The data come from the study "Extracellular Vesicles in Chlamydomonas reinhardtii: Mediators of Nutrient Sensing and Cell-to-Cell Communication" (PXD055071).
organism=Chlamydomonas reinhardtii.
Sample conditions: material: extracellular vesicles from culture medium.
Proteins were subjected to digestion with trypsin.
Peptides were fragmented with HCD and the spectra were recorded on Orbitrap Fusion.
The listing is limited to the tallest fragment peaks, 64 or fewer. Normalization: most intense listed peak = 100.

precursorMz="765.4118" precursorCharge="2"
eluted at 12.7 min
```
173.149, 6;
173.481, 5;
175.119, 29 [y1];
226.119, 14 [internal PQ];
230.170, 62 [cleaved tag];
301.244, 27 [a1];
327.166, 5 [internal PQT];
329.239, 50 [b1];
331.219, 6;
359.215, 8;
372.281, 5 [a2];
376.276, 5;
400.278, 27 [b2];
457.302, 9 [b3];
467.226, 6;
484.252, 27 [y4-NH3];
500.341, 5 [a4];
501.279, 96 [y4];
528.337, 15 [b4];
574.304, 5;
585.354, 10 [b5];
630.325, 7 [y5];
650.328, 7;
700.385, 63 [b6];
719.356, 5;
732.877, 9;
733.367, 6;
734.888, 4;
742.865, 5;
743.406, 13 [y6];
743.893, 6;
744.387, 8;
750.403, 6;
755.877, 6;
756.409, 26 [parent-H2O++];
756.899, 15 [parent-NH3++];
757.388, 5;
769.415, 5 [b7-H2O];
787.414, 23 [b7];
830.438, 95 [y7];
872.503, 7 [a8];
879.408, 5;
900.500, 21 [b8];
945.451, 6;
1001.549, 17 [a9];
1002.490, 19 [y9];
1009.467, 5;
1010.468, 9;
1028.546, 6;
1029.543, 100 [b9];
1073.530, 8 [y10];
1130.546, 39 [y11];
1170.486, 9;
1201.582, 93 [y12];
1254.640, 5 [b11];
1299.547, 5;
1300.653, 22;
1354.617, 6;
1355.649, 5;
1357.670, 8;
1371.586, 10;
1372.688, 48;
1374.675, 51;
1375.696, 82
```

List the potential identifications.
[TMT6plex]-VAGAGDSLEPQTR
Chance of being right: 99%

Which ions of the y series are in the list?
y1, y4, y5, y6, y7, y9, y10, y11 and y12.